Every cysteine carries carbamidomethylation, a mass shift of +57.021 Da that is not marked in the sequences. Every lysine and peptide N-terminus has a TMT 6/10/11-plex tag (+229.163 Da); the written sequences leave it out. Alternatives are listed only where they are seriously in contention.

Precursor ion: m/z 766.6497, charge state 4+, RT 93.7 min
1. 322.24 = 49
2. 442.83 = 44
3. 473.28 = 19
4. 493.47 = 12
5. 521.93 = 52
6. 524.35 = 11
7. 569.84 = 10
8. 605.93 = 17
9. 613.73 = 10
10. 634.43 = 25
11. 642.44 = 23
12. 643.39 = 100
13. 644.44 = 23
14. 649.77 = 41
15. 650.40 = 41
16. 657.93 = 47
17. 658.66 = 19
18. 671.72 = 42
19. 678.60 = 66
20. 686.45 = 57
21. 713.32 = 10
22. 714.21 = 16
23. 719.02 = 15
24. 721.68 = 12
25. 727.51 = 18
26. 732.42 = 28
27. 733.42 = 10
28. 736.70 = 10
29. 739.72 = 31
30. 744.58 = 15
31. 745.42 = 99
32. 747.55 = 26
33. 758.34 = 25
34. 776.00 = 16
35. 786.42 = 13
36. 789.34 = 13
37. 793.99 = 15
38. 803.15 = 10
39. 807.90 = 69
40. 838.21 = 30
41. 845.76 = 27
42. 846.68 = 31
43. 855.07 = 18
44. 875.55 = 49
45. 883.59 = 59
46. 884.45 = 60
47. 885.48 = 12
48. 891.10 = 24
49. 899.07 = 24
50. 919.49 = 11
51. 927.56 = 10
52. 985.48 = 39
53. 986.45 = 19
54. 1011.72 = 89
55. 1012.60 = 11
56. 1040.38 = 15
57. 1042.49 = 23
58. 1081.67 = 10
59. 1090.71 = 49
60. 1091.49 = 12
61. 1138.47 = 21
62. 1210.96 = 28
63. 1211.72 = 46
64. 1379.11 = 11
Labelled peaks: 473.28 = y2, 643.39 = y4, 322.24 = y4^2, 884.45 = y7, 442.83 = y7^2, 649.77 = y11^2, 678.60 = y12^2, 891.10 = y17^2, 919.49 = y18^2, 1011.72 = y20^2, 1040.38 = y21^2, 732.42 = b6, 789.34 = b7, 985.48 = b9, 1042.49 = b10, 747.55 = b15^2, 776.00 = b16^2, 855.07 = b18^2, 883.59 = b19^2, 1090.71 = b23^2, 1210.96 = b26^2, 1081.67 = b23-18^2, 644.44 = y4 M+1, 733.42 = b6 M+1, 885.48 = y7 M+1, 986.45 = b9 M+1
Potential peptides:
1. GSDGSVGPVGP(+15.99)AGPIGSAGPP(+15.99)GFP(+15.99)GAP(+15.99)GPK - 15%
2. GSDGSVGPVGPAGP(+15.99)IGSAGPP(+15.99)GFP(+15.99)GAP(+15.99)GPK - 10%
3. GSDGSVGPVGPAGPIGSAGP(+15.99)P(+15.99)GFP(+15.99)GAP(+15.99)GPK - 10%
These differ only in where the modification sits.

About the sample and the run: Sample: Homo sapiens. Protease: trypsin. Mass spectrometer: Orbitrap Fusion. Fragmentation method: CID. Fragment m/z values are accurate only to about 0.5.